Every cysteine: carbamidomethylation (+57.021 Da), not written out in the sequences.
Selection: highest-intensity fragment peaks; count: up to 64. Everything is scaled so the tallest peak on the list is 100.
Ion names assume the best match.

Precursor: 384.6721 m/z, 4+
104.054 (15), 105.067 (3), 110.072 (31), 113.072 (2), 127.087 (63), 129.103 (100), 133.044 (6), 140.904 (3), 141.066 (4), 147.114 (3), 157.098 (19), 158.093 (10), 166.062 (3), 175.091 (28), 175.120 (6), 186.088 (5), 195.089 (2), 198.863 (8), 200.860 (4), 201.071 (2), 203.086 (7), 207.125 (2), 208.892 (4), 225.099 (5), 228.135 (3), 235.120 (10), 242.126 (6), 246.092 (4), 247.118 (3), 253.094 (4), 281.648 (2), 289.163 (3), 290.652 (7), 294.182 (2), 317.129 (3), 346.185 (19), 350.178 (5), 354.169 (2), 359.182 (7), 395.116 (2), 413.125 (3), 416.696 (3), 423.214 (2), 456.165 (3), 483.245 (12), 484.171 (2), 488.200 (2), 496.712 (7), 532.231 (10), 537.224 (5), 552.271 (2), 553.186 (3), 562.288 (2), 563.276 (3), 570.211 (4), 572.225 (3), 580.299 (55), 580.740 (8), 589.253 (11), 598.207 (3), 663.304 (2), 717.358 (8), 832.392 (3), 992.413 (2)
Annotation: 175.120 is y1 +R, 289.163 is y3 +GG, 346.185 is y4 +G, 483.245 is y5 +H, 242.126 is y5(2+), 580.299 is y6 +P, 290.652 is y6(2+), 717.358 is y7 +H, 359.182 is y7(2+), 832.392 is y8 +D, 416.696 is y8(2+), 992.413 is y9 +C, 496.712 is y9(2+), 532.231 is y10(2+) +A, 589.253 is y11(2+) +N, 157.098 is b2 +GV, 228.135 is b3 +A, 158.093 is y1-17, 563.276 is y6-17, 488.200 is y9-17(2+), 580.740 is y11-17(2+), 129.103 is a2, 175.091 is internal AM-28, 186.088 is internal NA, 195.089 is internal HG, 203.086 is internal AM, 207.125 is internal HP-28, 225.099 is internal DH-28, 235.120 is internal HP, 246.092 is internal MN, 253.094 is internal DH, 317.129 is internal AMN, 413.125 is internal CDH, 104.054 is imm(M), 110.072 is imm(H), 133.044 is imm(C(cam))
Possible identities:
1) GVAMNACDHPHGGGR, confident
Molecular formula: C60H94N24O20S2
Monoisotopic mass: 1534.6518 Da
Mass error: +4.9 ppm
Explained intensity: 75%
Backbone bonds with an ion: 12 of 14
Protein match: Large ribosomal subunit protein uL2m (CAALFM_C300450CA, Q5A7P6)
Residues: 310-324
Taxon: Candida albicans
Precursor neutral mass: 1534.659 Da
Order taken from the database: G1-V2

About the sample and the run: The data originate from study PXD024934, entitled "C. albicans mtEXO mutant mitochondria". Sample: Candida albicans. Protease used: trypsin. Acquisition: HCD on LTQ Orbitrap Elite.